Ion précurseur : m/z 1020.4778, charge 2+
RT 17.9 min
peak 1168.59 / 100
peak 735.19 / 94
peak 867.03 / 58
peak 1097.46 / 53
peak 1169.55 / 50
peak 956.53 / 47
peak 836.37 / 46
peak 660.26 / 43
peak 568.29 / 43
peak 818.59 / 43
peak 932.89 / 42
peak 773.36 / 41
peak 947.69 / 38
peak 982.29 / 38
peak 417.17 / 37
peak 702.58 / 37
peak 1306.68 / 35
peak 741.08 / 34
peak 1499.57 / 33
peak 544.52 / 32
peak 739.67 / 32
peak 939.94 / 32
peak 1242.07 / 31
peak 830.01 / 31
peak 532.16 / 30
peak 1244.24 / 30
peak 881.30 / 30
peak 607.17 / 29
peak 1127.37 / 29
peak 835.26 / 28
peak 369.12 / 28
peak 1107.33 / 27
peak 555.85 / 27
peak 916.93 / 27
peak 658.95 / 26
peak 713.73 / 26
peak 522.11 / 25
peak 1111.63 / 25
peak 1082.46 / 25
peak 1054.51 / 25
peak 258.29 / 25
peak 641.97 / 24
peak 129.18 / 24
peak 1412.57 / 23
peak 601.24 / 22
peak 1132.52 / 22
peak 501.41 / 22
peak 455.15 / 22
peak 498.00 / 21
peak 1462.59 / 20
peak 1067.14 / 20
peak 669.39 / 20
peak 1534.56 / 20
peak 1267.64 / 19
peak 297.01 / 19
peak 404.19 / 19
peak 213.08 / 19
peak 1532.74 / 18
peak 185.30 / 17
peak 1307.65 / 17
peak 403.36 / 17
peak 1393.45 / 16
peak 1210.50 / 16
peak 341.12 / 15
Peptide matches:
1) LVSGGQSSGVGGSMTGTGGGMQK, strong
PTMs: none
Mass error: -0.1 ppm
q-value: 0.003
Order taken from the database: L1-V2, S3-G9, S13-M14, G16-K23
Interpreted peaks: 735.19 (y8) | 836.37 (y9) | 1054.51 (y11) | 1111.63 (y12) | 1168.59 (y13) | 1267.64 (y14) | 213.08 (b2) | 773.36 (b9) | 129.18 (y1-H2O) | 185.30 (a2) | 601.24 (a7) | 1169.55 (y13 isotope)

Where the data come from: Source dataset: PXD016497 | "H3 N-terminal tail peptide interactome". Species: Xenopus laevis. Recorded for this sample: material: egg extract; extract: biotinylated H3.3 N-terminal tail peptide pull-down, streptavidin beads. For digestion, trypsin was used. Setup: Orbitrap Fusion, HCD. Fragment m/z values are accurate only to about 0.5.